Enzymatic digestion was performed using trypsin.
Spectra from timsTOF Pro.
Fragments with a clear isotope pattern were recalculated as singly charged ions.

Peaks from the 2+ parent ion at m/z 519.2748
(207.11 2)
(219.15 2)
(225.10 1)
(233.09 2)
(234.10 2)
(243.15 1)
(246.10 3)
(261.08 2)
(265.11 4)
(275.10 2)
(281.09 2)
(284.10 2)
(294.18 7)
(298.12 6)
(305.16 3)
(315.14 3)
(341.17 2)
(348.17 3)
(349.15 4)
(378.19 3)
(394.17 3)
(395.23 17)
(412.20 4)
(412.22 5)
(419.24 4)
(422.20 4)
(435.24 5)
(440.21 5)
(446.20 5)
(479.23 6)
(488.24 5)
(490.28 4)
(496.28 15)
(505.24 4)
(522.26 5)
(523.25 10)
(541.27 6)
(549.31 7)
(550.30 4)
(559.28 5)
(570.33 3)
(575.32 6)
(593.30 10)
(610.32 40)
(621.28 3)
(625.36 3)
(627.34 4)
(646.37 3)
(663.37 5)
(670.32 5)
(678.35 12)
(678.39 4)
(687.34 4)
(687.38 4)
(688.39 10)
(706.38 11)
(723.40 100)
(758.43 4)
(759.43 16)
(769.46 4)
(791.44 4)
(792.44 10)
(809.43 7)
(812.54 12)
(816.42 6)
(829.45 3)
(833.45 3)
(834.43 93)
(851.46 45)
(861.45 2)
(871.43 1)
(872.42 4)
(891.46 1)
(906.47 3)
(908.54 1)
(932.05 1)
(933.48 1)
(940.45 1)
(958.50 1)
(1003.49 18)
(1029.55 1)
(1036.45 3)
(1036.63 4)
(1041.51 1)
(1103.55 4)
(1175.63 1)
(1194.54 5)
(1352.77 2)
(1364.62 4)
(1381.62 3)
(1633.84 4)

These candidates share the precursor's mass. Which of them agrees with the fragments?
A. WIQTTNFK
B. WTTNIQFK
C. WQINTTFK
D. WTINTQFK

Choice C (WQINTTFK).

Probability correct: 99%
Marked peaks: 294.18 y2, 395.23 y3, 496.28 y4, 610.32 y5, 723.40 y6, 851.46 y7, 315.14 b2, 706.38 y6-NH3, 833.45 y7-H2O, 834.43 y7-NH3, 298.12 b2-NH3